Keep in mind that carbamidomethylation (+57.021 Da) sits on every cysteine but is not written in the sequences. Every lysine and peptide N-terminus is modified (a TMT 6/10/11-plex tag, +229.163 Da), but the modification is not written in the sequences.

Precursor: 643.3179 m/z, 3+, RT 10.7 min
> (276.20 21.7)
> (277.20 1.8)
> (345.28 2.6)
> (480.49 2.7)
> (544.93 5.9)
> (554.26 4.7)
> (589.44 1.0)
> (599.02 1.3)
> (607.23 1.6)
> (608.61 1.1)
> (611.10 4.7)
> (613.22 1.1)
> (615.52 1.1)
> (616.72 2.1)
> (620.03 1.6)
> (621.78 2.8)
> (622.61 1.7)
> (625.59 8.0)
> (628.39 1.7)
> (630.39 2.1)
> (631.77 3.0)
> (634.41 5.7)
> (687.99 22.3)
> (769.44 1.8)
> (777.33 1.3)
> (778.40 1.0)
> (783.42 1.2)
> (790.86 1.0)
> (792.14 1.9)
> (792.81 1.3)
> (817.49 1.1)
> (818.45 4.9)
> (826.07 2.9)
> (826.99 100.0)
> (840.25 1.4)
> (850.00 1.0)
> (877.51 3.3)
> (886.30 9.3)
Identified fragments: 276.20 y2; 554.26 y4; 345.28 b1; 544.93 b5^2; 630.39 b7^2; 687.99 b8^2; 826.99 b10^2; 877.51 b11^2
Leading candidate: DQKEEGNDYDTR (confident, 99%)
Monoisotopic mass: 1926.9325 Da; Intensity explained: 69%; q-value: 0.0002; Taxon: Homo sapiens

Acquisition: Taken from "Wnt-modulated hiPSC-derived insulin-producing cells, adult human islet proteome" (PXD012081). The sample was obtained from Homo sapiens. Conditions of this sample: run type: fraction series; material: hiPSC-derived pancreatic endocrine cells and adult pancreatic islets (mixed in TMT pool); extract: basic pH reversed-phase peptide fraction. Enzyme: trypsin. MS/MS on Orbitrap Fusion, fragmentation by CID. Fragment tolerance: 0.5 m/z.